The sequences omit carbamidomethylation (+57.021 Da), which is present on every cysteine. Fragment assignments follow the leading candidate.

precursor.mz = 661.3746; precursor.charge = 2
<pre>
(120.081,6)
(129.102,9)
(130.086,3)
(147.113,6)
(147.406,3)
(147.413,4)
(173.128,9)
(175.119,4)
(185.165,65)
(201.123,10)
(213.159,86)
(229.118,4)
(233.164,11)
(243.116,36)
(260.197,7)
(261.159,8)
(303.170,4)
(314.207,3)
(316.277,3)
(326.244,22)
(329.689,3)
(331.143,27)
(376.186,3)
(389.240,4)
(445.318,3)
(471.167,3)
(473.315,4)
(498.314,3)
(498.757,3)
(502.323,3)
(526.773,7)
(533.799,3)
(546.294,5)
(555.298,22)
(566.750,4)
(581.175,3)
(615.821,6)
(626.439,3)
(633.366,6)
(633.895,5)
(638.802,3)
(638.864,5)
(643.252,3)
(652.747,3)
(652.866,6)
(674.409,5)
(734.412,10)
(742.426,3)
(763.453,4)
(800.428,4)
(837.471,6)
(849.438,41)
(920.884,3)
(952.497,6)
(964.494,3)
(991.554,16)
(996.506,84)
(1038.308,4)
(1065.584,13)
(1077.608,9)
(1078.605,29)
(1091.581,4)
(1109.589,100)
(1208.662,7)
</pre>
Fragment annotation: 120.081 Imm-F, 129.102 y1-H2O+, 130.086 y1-NH3+, 147.113 y1+, 185.165 a2+, 213.159 b2+, 233.164 internal-IF-CO, 260.197 y2+, 261.159 internal-IF, 326.244 b3+, 376.186 internal-IFD, 389.240 y3+, 445.318 a4+, 473.315 b4+, 498.757 y8++, 502.323 y4+, 546.294 y9-H2O++, 555.298 y9++, 633.366 y5+, 652.866 precursor-NH3++, 734.412 y6+, 849.438 y7+, 996.506 y8+, 1091.581 y9-H2O+, 1109.589 y9+, 1208.662 y10+
Ranked matches:
1. LVIFDTMLEIK, probability 99%
Modified residues: none | Elemental formula: C62H104N12O17S | Calculated monoisotopic mass: 1320.7363 Da | Error: -1.3 ppm | Bonds covered: 10 of 10 | Precursor neutral mass: 1320.735 Da | Order not shown by the fragments: none

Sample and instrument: Sample details: run type: standard. Method used for fragmentation: HCD. Material: synthetic peptides.